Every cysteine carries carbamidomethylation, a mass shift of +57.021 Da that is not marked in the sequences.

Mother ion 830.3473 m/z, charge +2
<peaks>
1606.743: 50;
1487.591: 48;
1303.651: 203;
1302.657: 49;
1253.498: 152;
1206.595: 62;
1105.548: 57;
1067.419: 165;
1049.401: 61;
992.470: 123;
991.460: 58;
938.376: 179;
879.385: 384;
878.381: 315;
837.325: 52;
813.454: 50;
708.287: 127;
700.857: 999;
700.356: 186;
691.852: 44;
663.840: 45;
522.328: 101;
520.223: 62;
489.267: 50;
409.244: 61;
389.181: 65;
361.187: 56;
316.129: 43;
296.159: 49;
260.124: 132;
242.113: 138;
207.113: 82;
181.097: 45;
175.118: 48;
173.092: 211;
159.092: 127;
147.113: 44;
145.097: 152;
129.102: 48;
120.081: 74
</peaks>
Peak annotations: y1+ +K (147.11); y4+ +DEE (520.22); y6+ +GM (708.29); y7+ +E (837.33); y8+ +T (938.38); y9+ +E (1067.42); y10+ +W (1253.50); y12+ +SF (1487.59); b2+ +TA (173.09); b3+ +S (260.12); y1-H2O+ (129.10); y9-H2O+ (1049.40); b3-H2O+ (242.11); b4-H2O+ (389.18); a2+ (145.10); immonium F (120.08); immonium W (159.09)
Best hit: TASFWETEGMDEEK
Reliability: confident
Calculated monoisotopic mass: 1658.6770 Da; Matched intensity: 37%; Source protein: WD40-repeat-containing subunit of the 18S rRNA processing complex (A0A0F7SQI5); Position in protein: 969-982; Precursor neutral mass: 1658.680 Da; Order not shown by the fragments: T1-A2, G9-M10, D11-E13

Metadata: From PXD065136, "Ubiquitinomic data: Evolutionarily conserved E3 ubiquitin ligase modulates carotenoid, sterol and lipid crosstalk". Sample source (organism): Phaffia rhodozyma. The sample: strain: CBS 6938; material: cells; time: 12 h culture; extract: K-ε-GG ubiquitin remnant peptide enrichment. Enzymatic digestion was performed using trypsin. For these measurements the instrument was Q Exactive HF-X and fragmentation was done by HCD.